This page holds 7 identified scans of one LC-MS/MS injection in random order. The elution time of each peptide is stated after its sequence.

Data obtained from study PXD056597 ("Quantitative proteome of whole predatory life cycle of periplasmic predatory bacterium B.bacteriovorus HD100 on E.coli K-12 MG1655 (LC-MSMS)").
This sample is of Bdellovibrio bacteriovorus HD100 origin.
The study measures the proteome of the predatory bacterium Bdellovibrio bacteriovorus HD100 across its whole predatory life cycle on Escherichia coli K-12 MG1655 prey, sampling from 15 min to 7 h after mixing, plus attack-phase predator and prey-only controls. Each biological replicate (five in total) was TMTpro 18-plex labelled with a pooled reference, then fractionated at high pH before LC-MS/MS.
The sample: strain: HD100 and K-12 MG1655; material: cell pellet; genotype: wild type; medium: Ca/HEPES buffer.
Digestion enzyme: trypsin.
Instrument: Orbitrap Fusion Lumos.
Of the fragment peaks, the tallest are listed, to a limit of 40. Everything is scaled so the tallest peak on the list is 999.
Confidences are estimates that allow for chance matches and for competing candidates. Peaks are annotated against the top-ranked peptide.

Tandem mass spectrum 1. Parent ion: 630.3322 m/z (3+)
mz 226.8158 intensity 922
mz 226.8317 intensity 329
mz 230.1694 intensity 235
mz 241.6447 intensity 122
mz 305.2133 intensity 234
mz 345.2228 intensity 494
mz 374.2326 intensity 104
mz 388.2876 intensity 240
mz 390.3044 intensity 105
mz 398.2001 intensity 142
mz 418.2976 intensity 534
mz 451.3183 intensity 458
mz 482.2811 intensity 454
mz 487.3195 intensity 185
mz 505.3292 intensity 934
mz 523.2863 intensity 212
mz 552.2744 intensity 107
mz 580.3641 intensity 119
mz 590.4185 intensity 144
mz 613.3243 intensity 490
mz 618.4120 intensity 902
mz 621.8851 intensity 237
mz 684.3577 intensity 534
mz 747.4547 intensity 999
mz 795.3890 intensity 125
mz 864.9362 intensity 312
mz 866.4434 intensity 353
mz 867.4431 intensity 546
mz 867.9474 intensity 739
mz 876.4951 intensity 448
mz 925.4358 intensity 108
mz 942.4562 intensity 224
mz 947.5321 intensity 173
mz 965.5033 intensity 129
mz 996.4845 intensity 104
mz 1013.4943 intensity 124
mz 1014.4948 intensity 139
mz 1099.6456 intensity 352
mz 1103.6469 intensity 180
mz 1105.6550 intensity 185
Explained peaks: {"y_3 +GLR": 345.2228, "y_4 +H": 482.2811, "y_4^2": 241.6447, "y_8": 942.4562, "y_9 +A": 1013.4943, "b_1 +(tmtpro)-L": 418.2976, "b_2 +S": 505.3292, "b_3 +L": 618.4120, "b_4 +E": 747.4547, "b_5 +E": 876.4951, "b_6 +A": 947.5321, "y_8-17": 925.4358, "b_2-18": 487.3195, "a_1": 390.3044, "a_3": 590.4185, "cleaved tag": 305.2133, "y_9 13C": 1014.4948}
Proposed sequence: (tmtpro)-LSLEEANQAM(ox)HGLR [99%]
RT (min): 67.6

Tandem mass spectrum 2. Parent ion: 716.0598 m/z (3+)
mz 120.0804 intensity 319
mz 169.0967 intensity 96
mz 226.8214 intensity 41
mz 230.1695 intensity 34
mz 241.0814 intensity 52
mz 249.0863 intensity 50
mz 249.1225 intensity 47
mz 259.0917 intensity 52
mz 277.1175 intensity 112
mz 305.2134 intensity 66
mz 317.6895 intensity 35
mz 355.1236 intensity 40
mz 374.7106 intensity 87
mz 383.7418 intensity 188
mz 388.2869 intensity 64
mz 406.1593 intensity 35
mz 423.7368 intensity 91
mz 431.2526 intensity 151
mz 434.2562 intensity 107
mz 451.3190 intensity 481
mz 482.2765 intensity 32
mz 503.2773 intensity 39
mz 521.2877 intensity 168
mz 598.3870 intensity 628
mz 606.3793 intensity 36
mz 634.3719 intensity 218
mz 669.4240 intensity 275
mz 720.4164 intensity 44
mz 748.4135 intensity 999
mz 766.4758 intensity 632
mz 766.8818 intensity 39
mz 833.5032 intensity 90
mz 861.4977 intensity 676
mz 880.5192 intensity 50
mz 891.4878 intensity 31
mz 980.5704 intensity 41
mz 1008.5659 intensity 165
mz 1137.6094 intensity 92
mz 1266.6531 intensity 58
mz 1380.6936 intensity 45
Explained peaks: {"y_1 +K(tmtpro)": 451.3190, "y_2 +F": 598.3870, "y_3 +A": 669.4240, "y_4 +P": 766.4758, "y_4^2": 383.7418, "y_5 +N": 880.5192, "b_1 +(tmtpro)-E": 434.2562, "b_2 +S": 521.2877, "b_3 +L": 634.3719, "b_4 +N": 748.4135, "b_5 +L": 861.4977, "b_6 +F": 1008.5659, "b_7 +E": 1137.6094, "b_8 +E": 1266.6531, "b_9 +N": 1380.6936, "b_2-18": 503.2773, "a_3": 606.3793, "a_4": 720.4164, "a_5": 833.5032, "a_6": 980.5704, "int. PA": 169.0967, "int. EE-18": 241.0814, "int. FE-28": 249.1225, "int. EE": 259.0917, "int. FE": 277.1175, "int. FEE": 406.1593, "F immonium": 120.0804, "cleaved tag": 305.2134}
Proposed sequence: (tmtpro)-ESLNLFEENPAFK(tmtpro) [99%]
RT (min): 83.3

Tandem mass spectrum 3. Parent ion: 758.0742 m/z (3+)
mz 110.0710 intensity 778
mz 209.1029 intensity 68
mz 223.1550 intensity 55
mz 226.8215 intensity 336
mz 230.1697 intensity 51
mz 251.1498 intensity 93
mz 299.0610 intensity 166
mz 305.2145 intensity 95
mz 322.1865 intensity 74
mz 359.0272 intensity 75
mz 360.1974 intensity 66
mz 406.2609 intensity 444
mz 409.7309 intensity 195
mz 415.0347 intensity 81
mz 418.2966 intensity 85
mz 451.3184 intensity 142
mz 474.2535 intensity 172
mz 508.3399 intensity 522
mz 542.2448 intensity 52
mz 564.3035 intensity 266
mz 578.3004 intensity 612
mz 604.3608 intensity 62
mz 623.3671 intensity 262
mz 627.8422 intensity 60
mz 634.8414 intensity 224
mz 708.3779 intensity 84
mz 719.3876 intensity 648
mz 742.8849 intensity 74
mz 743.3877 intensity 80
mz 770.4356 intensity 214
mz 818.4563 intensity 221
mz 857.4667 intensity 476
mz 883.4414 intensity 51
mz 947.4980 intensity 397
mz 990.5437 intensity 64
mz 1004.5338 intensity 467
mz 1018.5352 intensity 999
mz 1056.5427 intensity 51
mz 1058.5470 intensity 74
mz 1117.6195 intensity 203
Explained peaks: {"y_1 +K(tmtpro)": 451.3184, "y_2 +G": 508.3399, "y_3 +D": 623.3671, "y_4 +F": 770.4356, "y_5 +S": 857.4667, "y_6 +F": 1004.5338, "y_7 +L": 1117.6195, "y_8^2 +H": 627.8422, "b_1 +(tmtpro)-T": 406.2609, "b_3 +PT": 604.3608, "b_4 +D": 719.3876, "b_5 +V": 818.4563, "b_6 +E": 947.4980, "b_7 +A": 1018.5352, "b_8^2 +H": 578.3004, "b_9^2 +L": 634.8414, "b_10^2 +F": 708.3779, "b_11-18^2": 742.8849, "a_7": 990.5437, "int. AH": 209.1029, "int. HL-28": 223.1550, "int. HL": 251.1498, "int. AHL": 322.1865, "int. PTDVE": 542.2448, "H immonium": 110.0710, "cleaved tag": 305.2145, "b_11-18^2 13C": 743.3877}
Proposed sequence: (tmtpro)-TPTDVEAHLFSFDGK(tmtpro) [99%]
RT (min): 79.0

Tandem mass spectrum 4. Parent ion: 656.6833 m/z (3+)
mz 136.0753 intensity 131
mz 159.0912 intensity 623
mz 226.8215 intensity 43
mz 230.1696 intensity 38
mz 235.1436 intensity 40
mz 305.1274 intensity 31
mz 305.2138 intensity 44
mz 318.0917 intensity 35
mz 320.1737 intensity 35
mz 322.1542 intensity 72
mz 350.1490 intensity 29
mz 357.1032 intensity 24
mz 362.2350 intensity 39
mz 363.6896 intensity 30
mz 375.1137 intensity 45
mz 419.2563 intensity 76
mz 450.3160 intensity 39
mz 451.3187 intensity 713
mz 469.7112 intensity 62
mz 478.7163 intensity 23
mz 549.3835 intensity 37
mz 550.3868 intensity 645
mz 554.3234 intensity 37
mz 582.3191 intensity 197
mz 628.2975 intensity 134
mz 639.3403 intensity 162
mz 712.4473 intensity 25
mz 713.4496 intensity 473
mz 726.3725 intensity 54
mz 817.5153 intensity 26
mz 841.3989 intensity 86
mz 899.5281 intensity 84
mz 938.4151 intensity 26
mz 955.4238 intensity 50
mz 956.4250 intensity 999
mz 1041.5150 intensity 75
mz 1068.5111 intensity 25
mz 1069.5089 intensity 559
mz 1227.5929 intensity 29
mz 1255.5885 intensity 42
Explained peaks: {"y_1 +K(tmtpro)": 451.3187, "y_2 +V": 550.3868, "y_3 +Y": 713.4496, "y_4 +W": 899.5281, "b_1 +(tmtpro)-G": 362.2350, "b_2 +G": 419.2563, "b_3 +Y": 582.3191, "b_4 +G": 639.3403, "b_5 +S": 726.3725, "b_6 +D": 841.3989, "b_7 +D": 956.4250, "b_8 +L": 1069.5089, "b_9 +W": 1255.5885, "b_7-18": 938.4151, "a_3": 554.3234, "a_8": 1041.5150, "a_9": 1227.5929, "int. SDD": 318.0917, "int. WY-28": 322.1542, "int. WY": 350.1490, "int. GSDD": 375.1137, "Y immonium": 136.0753, "W immonium": 159.0912, "cleaved tag": 305.2138}
Proposed sequence: (tmtpro)-GGYGSDDLWYVK(tmtpro) [99%]
RT (min): 75.5

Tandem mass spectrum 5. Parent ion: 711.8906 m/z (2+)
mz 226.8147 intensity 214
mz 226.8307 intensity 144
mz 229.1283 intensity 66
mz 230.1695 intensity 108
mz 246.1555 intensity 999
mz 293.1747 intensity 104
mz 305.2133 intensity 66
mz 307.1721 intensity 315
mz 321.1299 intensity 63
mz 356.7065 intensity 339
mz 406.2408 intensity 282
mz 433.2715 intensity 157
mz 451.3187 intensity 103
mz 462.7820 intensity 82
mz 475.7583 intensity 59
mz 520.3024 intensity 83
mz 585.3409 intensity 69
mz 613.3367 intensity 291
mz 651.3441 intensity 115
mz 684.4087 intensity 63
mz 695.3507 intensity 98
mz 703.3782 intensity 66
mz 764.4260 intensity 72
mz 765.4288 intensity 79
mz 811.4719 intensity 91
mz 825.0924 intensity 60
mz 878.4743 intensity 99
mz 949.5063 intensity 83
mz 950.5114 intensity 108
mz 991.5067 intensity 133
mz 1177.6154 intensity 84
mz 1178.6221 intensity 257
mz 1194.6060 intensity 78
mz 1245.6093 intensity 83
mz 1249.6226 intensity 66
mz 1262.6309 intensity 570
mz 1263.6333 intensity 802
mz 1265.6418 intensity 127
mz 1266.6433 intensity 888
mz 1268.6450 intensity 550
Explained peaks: {"y_2 +AR": 246.1555, "b_1 +(tmtpro)-Q": 433.2715, "b_2 +S": 520.3024, "b_3 +M": 651.3441, "b_4 +L": 764.4260, "b_5 +N": 878.4743, "b_6 +A": 949.5063, "b_8 +ID": 1177.6154, "y_2-17": 229.1283, "prec-17^2": 703.3782, "cleaved tag": 305.2133}
Proposed sequence: (tmtpro)-QSMLNAIDAR [99%]
RT (min): 60.9

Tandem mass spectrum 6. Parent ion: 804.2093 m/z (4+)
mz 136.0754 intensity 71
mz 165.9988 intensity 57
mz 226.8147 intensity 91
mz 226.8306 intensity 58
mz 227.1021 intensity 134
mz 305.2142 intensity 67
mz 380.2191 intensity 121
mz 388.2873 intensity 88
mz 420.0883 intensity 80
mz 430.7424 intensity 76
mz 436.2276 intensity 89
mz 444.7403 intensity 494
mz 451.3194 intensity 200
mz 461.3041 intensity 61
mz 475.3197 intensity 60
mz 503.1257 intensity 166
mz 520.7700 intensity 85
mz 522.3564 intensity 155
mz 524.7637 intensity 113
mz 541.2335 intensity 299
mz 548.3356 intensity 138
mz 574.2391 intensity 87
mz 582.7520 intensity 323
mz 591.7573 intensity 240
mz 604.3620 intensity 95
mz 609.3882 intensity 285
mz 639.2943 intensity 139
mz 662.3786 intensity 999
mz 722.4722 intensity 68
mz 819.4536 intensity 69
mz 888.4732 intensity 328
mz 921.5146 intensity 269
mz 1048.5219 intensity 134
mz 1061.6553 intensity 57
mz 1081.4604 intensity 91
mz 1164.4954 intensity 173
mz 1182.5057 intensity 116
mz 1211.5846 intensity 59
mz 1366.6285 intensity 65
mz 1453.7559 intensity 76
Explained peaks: {"y_1 +K(tmtpro)": 451.3194, "y_2 +A": 522.3564, "y_3 +S": 609.3882, "y_4 +L": 722.4722, "y_7 +PEL": 1061.6553, "b_2 +(tmtpro)-GI": 475.3197, "b_3 +E": 604.3620, "b_6 +SGA": 819.4536, "b_8 +ND": 1048.5219, "b_9 +Y": 1211.5846, "b_12^2 +VVK(tmtpro)": 921.5146, "Y immonium": 136.0754, "cleaved tag": 305.2142}
Proposed sequence: (tmtpro)-GIESGANDYVVK(tmtpro)PVDPELLSAK(tmtpro) [99%]
RT (min): 78.5

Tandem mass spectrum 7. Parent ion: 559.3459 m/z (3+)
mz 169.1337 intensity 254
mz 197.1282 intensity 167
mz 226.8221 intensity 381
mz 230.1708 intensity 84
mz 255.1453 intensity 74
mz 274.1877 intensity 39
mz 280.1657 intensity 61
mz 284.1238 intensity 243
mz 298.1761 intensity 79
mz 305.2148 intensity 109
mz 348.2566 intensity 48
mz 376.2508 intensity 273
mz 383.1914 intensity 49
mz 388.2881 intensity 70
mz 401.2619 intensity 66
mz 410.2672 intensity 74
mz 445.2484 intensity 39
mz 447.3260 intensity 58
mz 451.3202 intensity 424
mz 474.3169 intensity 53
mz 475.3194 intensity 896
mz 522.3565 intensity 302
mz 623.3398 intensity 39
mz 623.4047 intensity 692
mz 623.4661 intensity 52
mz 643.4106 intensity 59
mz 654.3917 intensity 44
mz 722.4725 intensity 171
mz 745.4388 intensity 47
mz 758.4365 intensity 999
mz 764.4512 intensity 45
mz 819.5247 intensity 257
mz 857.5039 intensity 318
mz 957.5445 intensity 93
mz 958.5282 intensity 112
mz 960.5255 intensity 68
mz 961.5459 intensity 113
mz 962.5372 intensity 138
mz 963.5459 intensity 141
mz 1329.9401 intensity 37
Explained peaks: {"y_1 +K(tmtpro)": 451.3202, "y_2 +A": 522.3565, "y_3 +T": 623.4047, "y_4 +V": 722.4725, "y_5 +P": 819.5247, "y_5^2": 410.2672, "b_1 +(tmtpro)-A": 376.2508, "b_2 +V": 475.3194, "b_4 +PA": 643.4106, "b_5 +D": 758.4365, "b_6 +V": 857.5039, "y_5-18^2": 401.2619, "a_1": 348.2566, "a_2": 447.3260, "int. VP-28": 169.1337, "int. VP": 197.1282, "int. PVT-18": 280.1657, "int. PAD": 284.1238, "int. PVT": 298.1761, "int. VPAD": 383.1914, "cleaved tag": 305.2148}
Proposed sequence: (tmtpro)-AVPADVPVTAK(tmtpro) [99%]
RT (min): 59.5